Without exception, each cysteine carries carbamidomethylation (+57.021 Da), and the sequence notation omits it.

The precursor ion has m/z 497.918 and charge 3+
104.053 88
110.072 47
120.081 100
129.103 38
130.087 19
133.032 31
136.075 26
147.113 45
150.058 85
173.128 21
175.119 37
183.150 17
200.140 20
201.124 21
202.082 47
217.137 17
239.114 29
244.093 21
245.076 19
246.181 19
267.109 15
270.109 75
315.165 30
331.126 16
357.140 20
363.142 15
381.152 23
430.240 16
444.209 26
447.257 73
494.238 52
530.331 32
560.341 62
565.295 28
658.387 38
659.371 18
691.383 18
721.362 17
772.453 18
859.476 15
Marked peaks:
- 104.053: M immonium
- 129.103: y1-H2O
- 130.087: y1-NH3
- 147.113: y1
- 173.128: a2
- 201.124: b2
- 246.181: y2
- 315.165: b3
- 331.126: int SNE
- 444.209: b4
- 447.257: y4
- 560.341: y5
- 691.383: y6
Assignment: LSNELDEMISNVK
Probability correct: 99%
Modifications: none; Chemical formula: C62H106N16O24S; Bond coverage: 8 of 12; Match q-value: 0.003; Source protein: MICOS complex subunit MIC60-2 (immt-2, Q9XXN2); Position in protein: 256-268; Organism: Caenorhabditis elegans; Measured neutral mass: 1490.732 Da; Order not shown by the fragments: L1-S2, L5-E7, S10-N11

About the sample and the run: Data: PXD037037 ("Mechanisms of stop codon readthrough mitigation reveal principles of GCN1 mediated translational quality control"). Species listed for the study: Caenorhabditis elegans and Homo sapiens. Proteolysis was carried out with trypsin. Recorded with HCD fragmentation (instrument: Q Exactive HF).